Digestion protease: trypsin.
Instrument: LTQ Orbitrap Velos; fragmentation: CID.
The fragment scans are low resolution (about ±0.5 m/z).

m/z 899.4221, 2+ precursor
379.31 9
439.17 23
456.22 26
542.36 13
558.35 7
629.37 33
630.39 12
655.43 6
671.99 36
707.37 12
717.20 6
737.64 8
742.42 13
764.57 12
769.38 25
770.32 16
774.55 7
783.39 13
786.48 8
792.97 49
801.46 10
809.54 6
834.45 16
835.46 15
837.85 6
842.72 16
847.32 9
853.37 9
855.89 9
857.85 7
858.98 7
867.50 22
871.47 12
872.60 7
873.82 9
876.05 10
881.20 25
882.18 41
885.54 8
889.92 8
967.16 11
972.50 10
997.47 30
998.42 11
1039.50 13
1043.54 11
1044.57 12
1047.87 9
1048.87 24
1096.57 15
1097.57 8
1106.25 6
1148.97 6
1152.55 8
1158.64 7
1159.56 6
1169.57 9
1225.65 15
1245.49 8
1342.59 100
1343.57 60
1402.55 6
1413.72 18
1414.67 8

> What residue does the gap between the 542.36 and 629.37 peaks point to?
A residue mass of 87.03, that of serine (S), matches the observed gap of 87.01.

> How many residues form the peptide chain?
A total of 17 residues.

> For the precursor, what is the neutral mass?
The value is 1796.830 Da, the product of (m/z − 1.00728) and 2.

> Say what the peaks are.
- y3+, 379.31
- y4+, 542.36
- y5+, 629.37
- y6+, 742.42
- y7+, 871.47
- y8+, 972.50
- y9+, 1043.54
- y10+, 1158.64
- y11+, 1245.49
- y12+, 1342.59
- y12++, 671.99
- y13+, 1413.72
- y13++, 707.37
- y14++, 764.57
- y15++, 792.97
- y16++, 842.72
- b5+, 456.22
- b12+, 1169.57
- y7-H2O+, 853.37
- b5-NH3+, 439.17
- b11-NH3+, 1039.50
- b12-NH3+, 1152.55
- b14-NH3+, 1402.55
- y5+ isotope, 630.39
- y7+ isotope, 872.60
- y10+ isotope, 1159.56
- y12+ isotope, 1343.57
- y13+ isotope, 1414.67

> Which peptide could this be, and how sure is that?
NVGNAPSDATELSYFGR (secure)